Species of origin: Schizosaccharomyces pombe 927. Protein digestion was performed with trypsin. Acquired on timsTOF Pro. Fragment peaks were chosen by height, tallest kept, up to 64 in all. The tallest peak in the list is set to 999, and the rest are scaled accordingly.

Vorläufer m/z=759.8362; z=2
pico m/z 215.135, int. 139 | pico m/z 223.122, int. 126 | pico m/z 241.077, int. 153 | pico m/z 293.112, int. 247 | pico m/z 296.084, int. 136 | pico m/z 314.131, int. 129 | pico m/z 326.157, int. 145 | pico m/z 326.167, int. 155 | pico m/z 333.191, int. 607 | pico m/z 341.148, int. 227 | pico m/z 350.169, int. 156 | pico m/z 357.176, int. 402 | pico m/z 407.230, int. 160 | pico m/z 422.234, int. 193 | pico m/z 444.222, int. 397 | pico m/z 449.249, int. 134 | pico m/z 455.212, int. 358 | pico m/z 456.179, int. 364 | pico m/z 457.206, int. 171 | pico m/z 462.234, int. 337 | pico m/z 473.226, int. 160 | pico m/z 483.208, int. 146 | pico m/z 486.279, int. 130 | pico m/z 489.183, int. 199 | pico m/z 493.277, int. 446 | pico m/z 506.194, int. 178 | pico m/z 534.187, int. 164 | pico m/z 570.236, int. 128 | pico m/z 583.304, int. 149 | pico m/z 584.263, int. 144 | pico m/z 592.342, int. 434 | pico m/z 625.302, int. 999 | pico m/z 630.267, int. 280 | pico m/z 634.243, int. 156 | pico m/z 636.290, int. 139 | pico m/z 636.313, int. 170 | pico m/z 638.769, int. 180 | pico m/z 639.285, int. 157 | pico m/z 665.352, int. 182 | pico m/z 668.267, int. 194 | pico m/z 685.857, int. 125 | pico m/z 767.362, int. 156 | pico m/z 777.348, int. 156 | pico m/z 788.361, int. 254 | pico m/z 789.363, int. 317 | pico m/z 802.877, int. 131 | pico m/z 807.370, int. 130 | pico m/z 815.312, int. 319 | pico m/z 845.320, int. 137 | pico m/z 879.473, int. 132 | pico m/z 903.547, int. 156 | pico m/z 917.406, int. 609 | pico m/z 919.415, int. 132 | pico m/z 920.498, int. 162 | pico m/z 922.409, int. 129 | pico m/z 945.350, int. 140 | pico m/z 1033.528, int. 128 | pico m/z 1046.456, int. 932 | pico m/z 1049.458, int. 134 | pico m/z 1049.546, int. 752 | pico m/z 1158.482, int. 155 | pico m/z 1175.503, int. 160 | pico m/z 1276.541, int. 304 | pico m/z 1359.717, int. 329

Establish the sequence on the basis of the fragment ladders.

The precursor at m/z 759.8362, charge 2+, has a neutral mass of 1517.658 Da.

Beginning at water plus a proton (19.018), read the y ions from the C-terminus:
y2 333.191: +314.173 = a gap consistent with K + W
y3 462.234: +129.043 = E
y4 625.302: +163.068 = Y
y5 788.361: +163.059 = Y
y6 917.406: +129.045 = E
y7 1046.456: +129.050 = E
y8 1175.503: +129.047 = E
y9 1276.541: +101.038 = T
Last y ion to whole peptide (MH+): 242.12 = a gap consistent with E + L/I, or K + N

These steps get as far as <gap 242.12>TEEEYYE<gap 314.173>, leaving the gaps open.

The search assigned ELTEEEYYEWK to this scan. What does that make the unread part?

EL weighs 242.127, for the gap of 242.12.
WK weighs 314.174, for the gap of 314.173.
Calculated mass 1517.656 Da; observed 1517.658 Da.

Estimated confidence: 0.99
Fragment annotation: 215.14 -> a2, 326.17 -> b3-H2O, 333.19 -> y2, 444.22 -> y3-H2O, 455.21 -> b4-H2O, 456.18 -> internal EYY, 462.23 -> y3, 473.23 -> b4, 489.18 -> internal TEEE, 584.26 -> b5-H2O, 625.30 -> y4, 630.27 -> y9-NH3++, 638.77 -> y9++, 788.36 -> y5, 917.41 -> y6, 1046.46 -> y7, 1158.48 -> y8-NH3, 1175.50 -> y8, 1276.54 -> y9